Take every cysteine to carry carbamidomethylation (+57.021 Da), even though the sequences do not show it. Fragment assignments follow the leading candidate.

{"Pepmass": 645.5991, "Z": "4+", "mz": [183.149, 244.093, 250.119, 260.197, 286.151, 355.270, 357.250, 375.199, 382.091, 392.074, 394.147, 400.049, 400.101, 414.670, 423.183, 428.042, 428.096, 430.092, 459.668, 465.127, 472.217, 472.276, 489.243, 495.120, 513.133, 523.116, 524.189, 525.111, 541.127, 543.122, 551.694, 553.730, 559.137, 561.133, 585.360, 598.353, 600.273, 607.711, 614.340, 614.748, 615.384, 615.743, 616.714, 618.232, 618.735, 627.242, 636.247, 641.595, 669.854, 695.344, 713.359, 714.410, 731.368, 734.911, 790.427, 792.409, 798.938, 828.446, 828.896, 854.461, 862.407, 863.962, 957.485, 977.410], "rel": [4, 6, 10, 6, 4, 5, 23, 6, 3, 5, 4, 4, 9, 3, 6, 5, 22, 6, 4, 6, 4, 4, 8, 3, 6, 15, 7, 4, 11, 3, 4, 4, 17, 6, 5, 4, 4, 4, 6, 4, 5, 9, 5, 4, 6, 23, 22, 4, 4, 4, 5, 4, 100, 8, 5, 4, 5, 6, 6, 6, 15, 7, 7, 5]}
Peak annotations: nothing assigned
Sequence: none found
Neutral mass: 2578.367 Da

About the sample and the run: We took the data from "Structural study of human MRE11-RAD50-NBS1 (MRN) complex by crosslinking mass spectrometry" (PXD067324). The sample was taken from Homo sapiens. Experimental condition: material: purified recombinant MRN complex with ATM and DNA; strain: Expi293F (expression host); treatment: BS3 crosslinking with 80 bp dsDNA, ATP and ATM; extract: in-gel trypsin digest. Peptides were produced with trypsin as the protease. Instrument: Orbitrap Exploris 480. Charge deconvolution was applied to those fragments whose charge was readable.